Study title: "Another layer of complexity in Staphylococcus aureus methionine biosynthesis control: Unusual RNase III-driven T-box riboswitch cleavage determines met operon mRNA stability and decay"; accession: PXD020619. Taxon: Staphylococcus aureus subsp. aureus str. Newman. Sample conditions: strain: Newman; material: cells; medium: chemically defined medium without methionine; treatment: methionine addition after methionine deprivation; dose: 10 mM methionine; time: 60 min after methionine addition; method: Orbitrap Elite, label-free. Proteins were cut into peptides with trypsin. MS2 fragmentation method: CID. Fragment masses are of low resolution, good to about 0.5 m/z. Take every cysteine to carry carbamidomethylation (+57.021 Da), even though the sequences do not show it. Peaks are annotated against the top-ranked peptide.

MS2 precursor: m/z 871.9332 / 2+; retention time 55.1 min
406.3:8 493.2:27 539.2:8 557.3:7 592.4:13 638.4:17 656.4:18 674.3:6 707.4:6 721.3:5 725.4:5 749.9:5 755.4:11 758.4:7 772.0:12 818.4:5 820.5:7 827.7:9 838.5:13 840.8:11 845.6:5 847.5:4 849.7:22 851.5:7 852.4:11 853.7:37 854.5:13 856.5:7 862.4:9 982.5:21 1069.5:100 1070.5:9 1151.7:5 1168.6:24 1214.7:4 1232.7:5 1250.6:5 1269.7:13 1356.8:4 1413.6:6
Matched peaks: 406.3 -> y4, 493.2 -> y5, 557.3 -> b6-H2O, 592.4 -> y6, 656.4 -> b7-H2O, 674.3 -> b7, 707.4 -> y14 2+, 755.4 -> y7, 772.0 -> y15 2+, 851.5 -> y8-H2O, 852.4 -> y8-NH3, 856.5 -> b9-H2O, 982.5 -> y9, 1069.5 -> y10, 1070.5 -> y10 M+1, 1168.6 -> y11, 1232.7 -> b12-H2O, 1250.6 -> b12, 1269.7 -> y12, 1356.8 -> y13, 1413.6 -> y14
Peptide candidates:
1. VTEGSTVSINYVSGSSR [0.99]
Monoisotopic mass: 1741.8483 Da
Precursor error: +2.1 ppm
Share of listed intensity explained: 62%
Bonds covered: 11 of 16
From protein: Pur operon repressor (purR, A0A0H3KB19)
Location: 165-181
Species: Staphylococcus aureus
Residues whose order the peaks leave open: V1-T2, I9-N10, G14-R17